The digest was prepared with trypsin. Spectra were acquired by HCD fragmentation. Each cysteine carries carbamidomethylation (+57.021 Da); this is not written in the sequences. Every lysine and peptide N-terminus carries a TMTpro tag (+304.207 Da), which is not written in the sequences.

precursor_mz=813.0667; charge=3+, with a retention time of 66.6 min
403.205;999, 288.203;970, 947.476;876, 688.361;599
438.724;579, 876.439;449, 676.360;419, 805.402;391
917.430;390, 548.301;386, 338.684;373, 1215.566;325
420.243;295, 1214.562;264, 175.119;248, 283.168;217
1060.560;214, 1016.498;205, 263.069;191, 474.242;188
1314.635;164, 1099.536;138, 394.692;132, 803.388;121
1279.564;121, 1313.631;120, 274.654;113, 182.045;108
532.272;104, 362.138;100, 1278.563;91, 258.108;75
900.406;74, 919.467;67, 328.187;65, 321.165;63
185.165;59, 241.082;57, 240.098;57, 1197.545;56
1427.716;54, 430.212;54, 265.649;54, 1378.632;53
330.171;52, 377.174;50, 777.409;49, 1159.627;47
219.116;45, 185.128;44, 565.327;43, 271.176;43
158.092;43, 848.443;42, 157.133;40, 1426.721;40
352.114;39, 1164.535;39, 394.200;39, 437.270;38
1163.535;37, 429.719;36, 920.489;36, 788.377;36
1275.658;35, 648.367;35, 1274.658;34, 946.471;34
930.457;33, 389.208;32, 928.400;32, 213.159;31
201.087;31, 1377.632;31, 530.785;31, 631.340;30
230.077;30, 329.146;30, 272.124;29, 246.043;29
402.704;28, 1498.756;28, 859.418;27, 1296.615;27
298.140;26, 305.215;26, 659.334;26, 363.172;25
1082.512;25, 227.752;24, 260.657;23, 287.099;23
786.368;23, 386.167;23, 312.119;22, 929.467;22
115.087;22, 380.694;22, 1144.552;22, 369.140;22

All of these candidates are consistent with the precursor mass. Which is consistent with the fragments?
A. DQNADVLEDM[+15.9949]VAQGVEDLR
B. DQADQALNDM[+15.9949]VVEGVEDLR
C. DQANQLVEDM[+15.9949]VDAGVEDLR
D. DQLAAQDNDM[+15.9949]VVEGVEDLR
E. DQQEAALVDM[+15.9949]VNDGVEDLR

Candidate E.

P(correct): 99%
Assigned peaks: y2 at 288.203, b6 at 947.476, y6 at 688.361, b5 at 876.439, b3 at 676.360, b4 at 805.402, y8 at 917.430, b2 at 548.301, y11-CH4SO M+1 at 1215.566, b1 at 420.243, y11-CH4SO at 1214.562, y1 at 175.119, b7 at 1060.560, y9 at 1016.498, DM[+15.9949] internal at 263.069, y12-CH4SO M+1 at 1314.635, y10-CH4SO at 1099.536, y7 at 803.388, y11 M+1 at 1279.564, y12-CH4SO at 1313.631, y4 at 532.272, VDM[+15.9949] internal at 362.138, y11 at 1278.563, QE internal at 258.108, y8-NH3 at 900.406, LVD internal at 328.187, LV-CO internal at 185.165, QE-H2O internal at 240.098, y13-CH4SO M+1 at 1427.716, a4 at 777.409, b8 at 1159.627, AL internal at 185.128, y2-NH3 at 271.176, y1-NH3 at 158.092, a5 at 848.443, AL-CO internal at 157.133, y13-CH4SO at 1426.721, y10 M+1 at 1164.535, y10 at 1163.535, b4-NH3 at 788.377, b9 M+1 at 1275.658, a3 at 648.367, b9 at 1274.658, b6-NH3 at 930.457, LV internal at 213.159, EA internal at 201.087, y12 at 1377.632, y5 at 631.340, ND internal at 230.077, QEA internal at 329.146, EAA internal at 272.124, b5-NH3 at 859.418, cleaved tag at 305.215, b3-NH3 at 659.334, NDG internal at 287.099, y7-NH3 at 786.368, QQE internal at 386.167, b6-H2O at 929.467